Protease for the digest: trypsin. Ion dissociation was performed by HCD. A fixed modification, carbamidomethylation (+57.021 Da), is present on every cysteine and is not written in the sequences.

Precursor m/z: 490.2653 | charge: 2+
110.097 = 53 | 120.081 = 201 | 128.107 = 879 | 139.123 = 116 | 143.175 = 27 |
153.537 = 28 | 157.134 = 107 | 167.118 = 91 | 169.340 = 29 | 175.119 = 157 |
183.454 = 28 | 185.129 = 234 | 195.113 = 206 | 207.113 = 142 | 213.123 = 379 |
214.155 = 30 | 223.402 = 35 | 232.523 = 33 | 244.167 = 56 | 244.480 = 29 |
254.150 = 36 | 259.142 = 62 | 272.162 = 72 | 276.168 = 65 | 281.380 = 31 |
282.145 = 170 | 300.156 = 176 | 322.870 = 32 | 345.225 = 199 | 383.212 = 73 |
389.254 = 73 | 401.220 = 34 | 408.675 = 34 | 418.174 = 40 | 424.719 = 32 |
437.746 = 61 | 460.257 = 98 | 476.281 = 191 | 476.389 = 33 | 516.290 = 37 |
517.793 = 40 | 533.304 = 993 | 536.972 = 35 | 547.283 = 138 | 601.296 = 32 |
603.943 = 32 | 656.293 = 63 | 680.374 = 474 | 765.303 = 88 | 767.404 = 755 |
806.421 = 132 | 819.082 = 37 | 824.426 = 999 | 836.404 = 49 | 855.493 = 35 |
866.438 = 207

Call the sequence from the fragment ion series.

Precursor: m/z 490.2653; charge: 2+; neutral mass: 978.516 Da.

y fragments, read from the C-terminus, starting with one water and one proton (19.018):
y1 175.119: +156.101 = R
y2 276.168: +101.049 = T
y3 389.254: +113.086 = L/I
y4 476.281: +87.027 = S
y5 533.304: +57.023 = G
y6 680.374: +147.070 = F
y7 767.404: +87.030 = S
y8 824.426: +57.022 = G
Last y ion to whole peptide (MH+): 155.10 = L/I with the terminal +42.01

b ions: N-terminus first, starting mass one proton (1.007):
b? 213.123: +212.116 = a gap of unknown composition
b? 300.156: +87.033 = S

The assignment is [Acetyl]-LGSFGSITR, and calculation gives its mass as 978.513 Da. The mass differences alone cannot distinguish L from I.

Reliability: near certain
Annotated peaks:
824.426,y8+
533.304,y5+
128.107,a1+
767.404,y7+
680.374,y6+
213.123,b2+
185.129,a2+
195.113,b2-H2O+
120.081,immonium F
476.281,y4+
300.156,b3+
282.145,b3-H2O+
175.119,y1+
806.421,y8-H2O+
389.254,y3+
272.162,a3+
276.168,y2+
259.142,y2-NH3+